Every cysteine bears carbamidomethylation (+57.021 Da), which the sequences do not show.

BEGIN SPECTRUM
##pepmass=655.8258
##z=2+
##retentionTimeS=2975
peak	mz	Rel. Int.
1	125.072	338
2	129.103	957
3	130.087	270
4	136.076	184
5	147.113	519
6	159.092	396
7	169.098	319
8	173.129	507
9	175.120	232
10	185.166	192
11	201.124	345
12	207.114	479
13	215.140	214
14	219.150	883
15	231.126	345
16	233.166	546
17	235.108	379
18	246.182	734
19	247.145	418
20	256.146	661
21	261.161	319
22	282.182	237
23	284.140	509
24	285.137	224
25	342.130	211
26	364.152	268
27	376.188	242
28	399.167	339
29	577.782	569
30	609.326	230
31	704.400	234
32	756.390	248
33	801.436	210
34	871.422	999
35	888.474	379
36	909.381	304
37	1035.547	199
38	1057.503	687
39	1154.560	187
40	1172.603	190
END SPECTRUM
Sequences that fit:
* GVPWN(+0.98)FTFN(+0.98)VK, probability 0.99
Mods: deamidation on N5 and deamidation on N9
Elemental formula: C64H87N13O17
Theoretical neutral mass: 1309.6343 Da
Error: +2.1 ppm
Bonds covered: 7 of 10
Protein's organism: Homo sapiens
Peaks accounted for: y1 (147.113) | y2 (246.182) | y5 (609.326) | y6 (756.390) | y7 (871.422) | y8 (1057.503) | y9 (1154.560) | y9^2 (577.782) | y1-NH3 (130.087) | a2 (129.103) | int. N(+0.98)FT (364.152) | int. PWN(+0.98) (399.167) | immonium W (159.092)

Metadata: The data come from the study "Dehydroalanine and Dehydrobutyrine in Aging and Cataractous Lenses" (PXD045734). The sample was taken from Homo sapiens. Experimental condition: material: lens fiber cells; extract: urea-insoluble fraction; lens region: outer nucleus. The peptides result from digestion with trypsin. Acquisition details: instrument Q Exactive, fragmentation HCD.